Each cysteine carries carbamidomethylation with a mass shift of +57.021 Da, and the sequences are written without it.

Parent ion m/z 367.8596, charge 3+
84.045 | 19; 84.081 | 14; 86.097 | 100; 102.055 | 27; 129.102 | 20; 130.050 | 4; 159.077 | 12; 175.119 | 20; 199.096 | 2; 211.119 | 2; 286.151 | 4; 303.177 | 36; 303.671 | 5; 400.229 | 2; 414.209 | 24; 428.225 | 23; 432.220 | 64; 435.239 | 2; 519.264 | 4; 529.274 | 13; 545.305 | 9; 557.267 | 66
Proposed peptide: ARAEEIEQR
Est. probability: 0.99
Modified residues: none; Elemental formula: C44H76N16O17; Error: -0.4 ppm; Protein: Periplasmic chaperone PpiD (PP_2304, Q88KI6); Residues: 285-293; Taxon: Pseudomonas putida; Neutral mass: 1100.557 Da; Order not fixed by the main ion series: A1-E4
Labelled peaks:
84.045 → E-H2O immonium
86.097 → L/I immonium
102.055 → E immonium
175.119 → y1
211.119 → b2-NH3
286.151 → y2-NH3
303.177 → y2
400.229 → a4
414.209 → y3-H2O
428.225 → b4
432.220 → y3
529.274 → a5
545.305 → y4
557.267 → b5

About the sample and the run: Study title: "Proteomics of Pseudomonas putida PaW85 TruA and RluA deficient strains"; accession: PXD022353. This sample is of Pseudomonas putida KT2440 origin. Recorded for this sample: strain: PaW85 (KT2440 isogenic); material: whole cells; genotype: rluA deletion; medium: M9 glucose + casamino acids; time: mid-log phase. Digestion enzyme: trypsin. Recorded on LTQ Orbitrap XL.